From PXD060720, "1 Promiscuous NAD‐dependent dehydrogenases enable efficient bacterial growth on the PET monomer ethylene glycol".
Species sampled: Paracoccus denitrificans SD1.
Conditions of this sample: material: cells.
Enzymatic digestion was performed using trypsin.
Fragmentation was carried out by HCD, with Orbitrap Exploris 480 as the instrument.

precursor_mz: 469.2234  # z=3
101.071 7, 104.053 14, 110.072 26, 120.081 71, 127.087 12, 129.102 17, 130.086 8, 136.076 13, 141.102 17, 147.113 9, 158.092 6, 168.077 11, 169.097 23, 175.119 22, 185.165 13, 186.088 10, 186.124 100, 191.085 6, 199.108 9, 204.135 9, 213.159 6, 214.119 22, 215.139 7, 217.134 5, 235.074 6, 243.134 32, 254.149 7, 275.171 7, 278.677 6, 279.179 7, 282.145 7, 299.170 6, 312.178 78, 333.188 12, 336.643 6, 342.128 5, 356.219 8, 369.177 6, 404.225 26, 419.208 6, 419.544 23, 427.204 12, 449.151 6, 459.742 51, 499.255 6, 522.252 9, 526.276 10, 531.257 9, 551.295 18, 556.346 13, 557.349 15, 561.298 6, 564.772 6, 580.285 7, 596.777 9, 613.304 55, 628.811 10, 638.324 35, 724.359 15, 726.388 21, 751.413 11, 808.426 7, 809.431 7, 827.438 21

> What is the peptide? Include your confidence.
NVMSM[Oxidation]TLSVDHR (prob. 0.95) or NVM[Oxidation]SMTLSVDHR (prob. 0.05)

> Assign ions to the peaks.
104.053 imm(M)
110.072 imm(H)
158.092 y1-NH3
175.119 y1
186.124 a2
214.119 b2
312.178 y2
427.204 y3
499.255 y9-CH4SO++
522.252 y9-H2O++
526.276 y4
531.257 y9++
596.777 y10++
613.304 y5
726.388 y6
809.431 y7-H2O
827.438 y7

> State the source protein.
Acetyltransferase component of pyruvate dehydrogenase complex (Pden_3890, A1B8W2), residues 397 to 408.

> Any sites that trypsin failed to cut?
Zero.